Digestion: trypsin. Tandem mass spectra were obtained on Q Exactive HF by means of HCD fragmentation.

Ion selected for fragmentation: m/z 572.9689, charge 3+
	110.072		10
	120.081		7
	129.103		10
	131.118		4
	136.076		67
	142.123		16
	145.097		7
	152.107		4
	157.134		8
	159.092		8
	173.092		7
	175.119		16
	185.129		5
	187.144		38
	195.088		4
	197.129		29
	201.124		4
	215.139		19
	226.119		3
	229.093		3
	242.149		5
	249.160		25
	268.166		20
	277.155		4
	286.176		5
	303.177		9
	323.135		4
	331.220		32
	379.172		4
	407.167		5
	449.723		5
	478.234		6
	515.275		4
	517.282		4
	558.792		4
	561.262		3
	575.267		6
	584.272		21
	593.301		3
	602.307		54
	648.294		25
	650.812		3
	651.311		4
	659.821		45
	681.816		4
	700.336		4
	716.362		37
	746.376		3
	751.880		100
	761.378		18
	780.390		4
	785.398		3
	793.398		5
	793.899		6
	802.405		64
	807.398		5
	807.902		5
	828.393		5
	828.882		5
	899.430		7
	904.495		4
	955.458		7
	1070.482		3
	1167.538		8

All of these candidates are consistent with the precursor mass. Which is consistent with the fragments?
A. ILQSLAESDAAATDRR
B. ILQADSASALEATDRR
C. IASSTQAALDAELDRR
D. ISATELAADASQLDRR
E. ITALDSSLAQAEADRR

E fits best. b and y ion matches: 3 for A, 3 for B, 4 for C, 4 for D and 12 for E.

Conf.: near certain
Ion assignments: y1 at 175.119, y2 at 331.220, y4 at 517.282, y9++ at 515.275, y10++ at 558.792, y11++ at 602.307, y12++ at 659.821, y13++ at 716.362, y14++ at 751.880, y15++ at 802.405, b2 at 215.139, b3 at 286.176, y6-NH3 at 700.336, y7-NH3 at 828.393, y8-NH3 at 899.430, y11-H2O++ at 593.301, y12-H2O++ at 650.812, y12-NH3++ at 651.311, y15-H2O++ at 793.398, y15-NH3++ at 793.899, b2-H2O at 197.129, b3-H2O at 268.166, a2 at 187.144, internal TA-CO at 145.097, internal AL-CO at 157.134, internal TA at 173.092, internal AL at 185.129, internal SL at 201.124
Likely also present: YLNNKFDLNPDGHLSEEQR, charge 4, m/z 573.03; its peaks: b2 at 277.155, y2 at 303.177, y4 at 561.262, y5 at 648.294, y6 at 761.378, y8 at 955.458, y9 at 1070.482, y10 at 1167.538